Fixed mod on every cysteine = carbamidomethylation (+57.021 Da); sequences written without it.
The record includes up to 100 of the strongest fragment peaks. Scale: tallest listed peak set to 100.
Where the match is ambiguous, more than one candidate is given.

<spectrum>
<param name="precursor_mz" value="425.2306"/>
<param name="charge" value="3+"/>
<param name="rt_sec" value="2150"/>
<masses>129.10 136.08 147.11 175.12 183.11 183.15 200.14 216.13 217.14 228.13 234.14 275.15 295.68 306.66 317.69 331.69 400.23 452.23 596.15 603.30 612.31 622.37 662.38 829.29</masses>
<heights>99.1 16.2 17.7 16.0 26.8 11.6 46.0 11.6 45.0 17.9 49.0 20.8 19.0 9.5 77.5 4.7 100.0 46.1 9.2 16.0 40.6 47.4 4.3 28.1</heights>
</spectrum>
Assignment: TGRHPLPDPQR - firm, 99%
Mods: none | Monoisotopic mass: 1272.6687 Da | Precursor mass error: +1.0 ppm | Backbone bonds with an ion: 5 of 10 | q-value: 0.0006 | Protein match: 3-mercaptopyruvate sulfurtransferase (sseA, Q88CR2) | Organism: Pseudomonas putida | Measured neutral mass: 1272.670 Da | Stretches of unproven order: T1-H4, P7-D8, P9-Q10
What each peak is:
400.23  y(3)
452.23  b(4)
612.31  y(5)
275.15  b(5)++
175.12  y(1)
306.66  y(5)++
331.69  b(6)++
662.38  b(6)

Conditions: Taxon: Pseudomonas putida KT2440. Conditions of this sample: strain: PaW85 (KT2440 isogenic); material: whole cells; genotype: rluA deletion; medium: M9 glucose + casamino acids; time: mid-log phase. The proteins underwent trypsin digestion. The instrument used was LTQ Orbitrap XL.